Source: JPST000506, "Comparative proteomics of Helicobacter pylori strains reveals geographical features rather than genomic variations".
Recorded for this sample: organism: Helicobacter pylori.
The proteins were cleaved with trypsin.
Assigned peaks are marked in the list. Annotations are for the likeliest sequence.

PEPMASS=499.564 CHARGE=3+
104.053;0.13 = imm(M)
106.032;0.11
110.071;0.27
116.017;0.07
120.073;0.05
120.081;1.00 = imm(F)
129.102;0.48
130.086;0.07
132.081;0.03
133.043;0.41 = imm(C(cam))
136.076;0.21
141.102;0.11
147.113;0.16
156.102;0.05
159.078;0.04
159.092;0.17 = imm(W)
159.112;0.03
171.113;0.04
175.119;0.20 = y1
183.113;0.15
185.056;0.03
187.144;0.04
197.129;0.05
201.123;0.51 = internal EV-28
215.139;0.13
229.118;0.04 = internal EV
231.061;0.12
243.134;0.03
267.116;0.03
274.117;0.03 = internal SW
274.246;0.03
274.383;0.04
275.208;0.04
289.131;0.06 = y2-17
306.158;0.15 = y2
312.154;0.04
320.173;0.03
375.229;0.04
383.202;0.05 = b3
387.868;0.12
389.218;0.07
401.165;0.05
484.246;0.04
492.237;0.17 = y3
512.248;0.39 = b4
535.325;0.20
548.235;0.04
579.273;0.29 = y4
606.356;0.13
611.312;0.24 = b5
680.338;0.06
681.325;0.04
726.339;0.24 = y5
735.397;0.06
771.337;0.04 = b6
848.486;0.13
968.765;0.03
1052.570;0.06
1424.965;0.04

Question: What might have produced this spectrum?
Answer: RPEEVC[+57.0215]FSWMR
Match probability: 99%
Next best: -

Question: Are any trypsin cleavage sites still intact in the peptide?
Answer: None present.